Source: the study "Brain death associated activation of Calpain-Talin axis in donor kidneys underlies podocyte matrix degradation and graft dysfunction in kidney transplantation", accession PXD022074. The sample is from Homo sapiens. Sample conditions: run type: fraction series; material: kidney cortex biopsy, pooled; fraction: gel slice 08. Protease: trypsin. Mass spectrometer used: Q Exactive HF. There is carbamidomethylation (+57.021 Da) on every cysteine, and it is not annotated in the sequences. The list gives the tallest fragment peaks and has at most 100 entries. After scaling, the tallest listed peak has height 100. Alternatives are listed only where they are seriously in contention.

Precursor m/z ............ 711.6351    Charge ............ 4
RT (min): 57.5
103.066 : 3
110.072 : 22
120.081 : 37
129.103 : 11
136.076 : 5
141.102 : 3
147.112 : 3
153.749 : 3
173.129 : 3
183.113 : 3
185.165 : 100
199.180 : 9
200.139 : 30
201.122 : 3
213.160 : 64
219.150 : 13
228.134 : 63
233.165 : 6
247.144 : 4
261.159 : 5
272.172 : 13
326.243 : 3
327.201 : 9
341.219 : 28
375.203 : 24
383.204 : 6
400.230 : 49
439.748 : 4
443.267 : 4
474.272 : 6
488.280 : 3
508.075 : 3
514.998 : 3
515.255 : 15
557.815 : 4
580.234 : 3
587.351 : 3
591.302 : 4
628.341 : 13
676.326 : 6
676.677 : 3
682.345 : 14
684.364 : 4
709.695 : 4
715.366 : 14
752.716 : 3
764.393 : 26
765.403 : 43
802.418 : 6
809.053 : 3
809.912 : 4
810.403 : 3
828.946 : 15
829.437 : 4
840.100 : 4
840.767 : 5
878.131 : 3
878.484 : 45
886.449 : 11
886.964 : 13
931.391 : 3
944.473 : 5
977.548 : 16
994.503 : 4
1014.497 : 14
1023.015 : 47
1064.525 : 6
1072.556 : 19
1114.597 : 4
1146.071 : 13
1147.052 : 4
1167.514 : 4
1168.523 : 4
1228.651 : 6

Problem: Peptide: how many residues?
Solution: Length: 25 residues.

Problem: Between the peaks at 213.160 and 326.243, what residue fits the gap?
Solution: The observed gap, 113.083, agrees with the residue mass of leucine or isoleucine (L/I), 113.084.

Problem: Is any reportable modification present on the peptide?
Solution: Negative.

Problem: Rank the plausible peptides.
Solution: VLINLFVGTDDKNSVNHVIHIDQPR
Certainty: 99%

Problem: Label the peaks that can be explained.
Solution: immonium H 110.072, immonium F 120.081, a2 185.165, IN-CO internal 200.139, b2 213.160, FV-CO internal 219.150, IN internal 228.134, LF-CO internal 233.165, FV internal 247.144, LF internal 261.159, y2 272.172, b3 326.243, LIN internal 341.219, NLF internal 375.203, y6++ 383.204, y3 400.230, y7++ 439.748, NLFV internal 474.272, y4 515.255, y9++ 557.815, y15+++ 591.302, y5 628.341, y18+++ 682.345, y19+++ 715.366, y20+++ 764.393, y6 765.403, y14++ 828.946, y22+++ 840.100, y7 878.484, y15++ 886.449, y8 977.548, y17++ 994.503, y18-NH3++ 1014.497, y18++ 1023.015, y19++ 1072.556, y9 1114.597, y20++ 1146.071, y10 1228.651

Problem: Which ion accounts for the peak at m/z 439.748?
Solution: The ion y7++ gives the peak at m/z 439.748; it corresponds to the last 7 residues (IHIDQPR), charge 2+.